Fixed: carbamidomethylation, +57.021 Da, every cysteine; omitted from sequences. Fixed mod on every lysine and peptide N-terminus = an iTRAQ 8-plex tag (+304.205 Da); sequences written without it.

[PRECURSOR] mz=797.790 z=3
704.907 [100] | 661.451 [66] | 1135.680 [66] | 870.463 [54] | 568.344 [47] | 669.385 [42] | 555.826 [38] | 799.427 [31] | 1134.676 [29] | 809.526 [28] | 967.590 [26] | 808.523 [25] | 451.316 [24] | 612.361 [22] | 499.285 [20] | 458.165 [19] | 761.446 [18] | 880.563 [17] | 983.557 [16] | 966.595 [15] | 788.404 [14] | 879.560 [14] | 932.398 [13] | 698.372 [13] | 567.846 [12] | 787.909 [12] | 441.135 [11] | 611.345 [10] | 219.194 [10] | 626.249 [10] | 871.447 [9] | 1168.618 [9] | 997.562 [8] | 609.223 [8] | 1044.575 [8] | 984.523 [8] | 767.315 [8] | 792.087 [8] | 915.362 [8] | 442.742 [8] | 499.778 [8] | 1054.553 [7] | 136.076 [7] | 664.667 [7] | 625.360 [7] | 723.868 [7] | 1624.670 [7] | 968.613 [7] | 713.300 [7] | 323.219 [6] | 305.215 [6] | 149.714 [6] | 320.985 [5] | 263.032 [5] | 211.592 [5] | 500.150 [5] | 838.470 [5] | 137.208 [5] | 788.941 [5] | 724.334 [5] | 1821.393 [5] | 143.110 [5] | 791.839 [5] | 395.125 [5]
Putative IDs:
#1 DHDLVILLNAIATSCK [high]
Molecular formula: C91[13C]14H179N27[15N]2O31S; Share of listed intensity explained: 40%; Organism: Phaeodactylum tricornutum
Marked peaks:
* 442.742 = b5++
* 451.316 = y1
* 499.285 = b6++
* 555.826 = b7++
* 611.345 = y2
* 612.361 = b8++
* 669.385 = b9++
* 698.372 = y3
* 704.907 = b10++
* 761.446 = b11++
* 799.427 = y4
* 870.463 = y5
* 983.557 = y6
* 997.562 = b6
* 1168.618 = y8

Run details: The biological material was derived from Phaeodactylum tricornutum. Proteins were proteolysed with trypsin. Instrument of acquisition: LTQ Orbitrap Velos.